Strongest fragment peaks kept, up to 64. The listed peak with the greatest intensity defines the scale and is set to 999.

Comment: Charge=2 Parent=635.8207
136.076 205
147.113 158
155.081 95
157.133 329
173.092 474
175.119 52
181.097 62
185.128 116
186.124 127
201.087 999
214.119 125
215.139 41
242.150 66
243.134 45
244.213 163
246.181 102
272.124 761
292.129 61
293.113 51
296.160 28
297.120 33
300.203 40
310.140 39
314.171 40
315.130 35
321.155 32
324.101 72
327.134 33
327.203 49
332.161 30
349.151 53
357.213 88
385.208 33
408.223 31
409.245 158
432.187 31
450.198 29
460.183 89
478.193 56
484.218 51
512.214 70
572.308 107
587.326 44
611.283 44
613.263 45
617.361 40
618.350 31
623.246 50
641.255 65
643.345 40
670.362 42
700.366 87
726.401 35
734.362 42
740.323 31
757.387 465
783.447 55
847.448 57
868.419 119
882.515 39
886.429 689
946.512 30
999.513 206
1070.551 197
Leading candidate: AEAIEGGAYYVK (very high)
Mods: none | Calculated monoisotopic mass: 1269.6241 Da | Bond coverage: 10 of 11 | Precursor neutral mass: 1269.627 Da
Interpreted peaks: imm(Y) = 136.076, y1 = 147.113, AI-CO internal = 157.133, a2 = 173.092, AI internal = 185.128, b2 = 201.087, IE-CO internal = 215.139, IE internal = 243.134, y2 = 246.181, b3 = 272.124, GAY internal = 292.129, EAI-H2O internal = 296.160, EAI internal = 314.171, EGGA internal = 315.130, YY internal = 327.134, GGAY internal = 349.151, a4 = 357.213, b4 = 385.208, y3 = 409.245, y4 = 572.308, y5 = 643.345, y6 = 700.366, y7 = 757.387, y8-H2O = 868.419, y8 = 886.429, y9 = 999.513, y10 = 1070.551

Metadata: Taxon: Entamoeba histolytica HM-1:IMSS. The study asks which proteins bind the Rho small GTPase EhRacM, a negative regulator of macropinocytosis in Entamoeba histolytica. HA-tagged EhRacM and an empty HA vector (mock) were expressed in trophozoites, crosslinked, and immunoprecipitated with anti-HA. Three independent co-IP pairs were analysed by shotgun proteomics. Experimental condition: strain: HM-1:IMSS; material: trophozoites; genotype: empty vector (pEhEx-HA mock); treatment: DSP crosslinking; medium: BIS medium; extract: anti-HA co-immunoprecipitation eluate. Digest: trypsin. The instrument was Orbitrap Fusion Lumos.